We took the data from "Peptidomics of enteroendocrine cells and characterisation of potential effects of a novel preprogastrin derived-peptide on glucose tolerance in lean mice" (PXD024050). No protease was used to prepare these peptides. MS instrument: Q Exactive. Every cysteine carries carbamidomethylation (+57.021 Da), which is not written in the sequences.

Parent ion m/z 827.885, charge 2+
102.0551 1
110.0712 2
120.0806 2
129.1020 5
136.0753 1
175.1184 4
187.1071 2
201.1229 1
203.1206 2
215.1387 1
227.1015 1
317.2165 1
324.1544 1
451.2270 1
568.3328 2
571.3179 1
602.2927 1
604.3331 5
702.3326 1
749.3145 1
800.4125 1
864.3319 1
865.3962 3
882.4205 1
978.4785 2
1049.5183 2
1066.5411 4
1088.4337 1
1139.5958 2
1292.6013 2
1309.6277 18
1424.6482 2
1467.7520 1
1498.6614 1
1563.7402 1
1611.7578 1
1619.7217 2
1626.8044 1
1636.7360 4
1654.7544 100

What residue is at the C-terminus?
Arginine (R).

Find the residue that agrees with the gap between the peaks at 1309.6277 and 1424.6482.
The step is 115.0205; aspartate (D) has residue mass 115.0269 and matches it.

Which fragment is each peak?
102.0551 (immonium E); 136.0753 (immonium Y); 175.1184 (y1); 203.1206 (a2); 604.3331 (y4); 702.3326 (y5-NH3); 865.3962 (y6-NH3); 882.4205 (y6); 978.4785 (y7-NH3); 1049.5183 (y8-NH3); 1066.5411 (y8); 1292.6013 (y10-NH3); 1309.6277 (y10); 1424.6482 (y11); 1654.7544 (precursor)

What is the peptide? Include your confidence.
MVDNEAIYDICRR (99%)

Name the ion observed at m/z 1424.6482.
The peak at m/z 1424.6482 comes from y11, that is, the last 11 residues (DNEAIYDICRR), charge 1+.

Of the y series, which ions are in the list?
y1, y4, y6, y8, y10 and y11.

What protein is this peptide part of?
Tubulin alpha-1A chain (Tuba1a, P68369), residues 203 to 215; the same sequence is also encoded elsewhere (other genes: 7).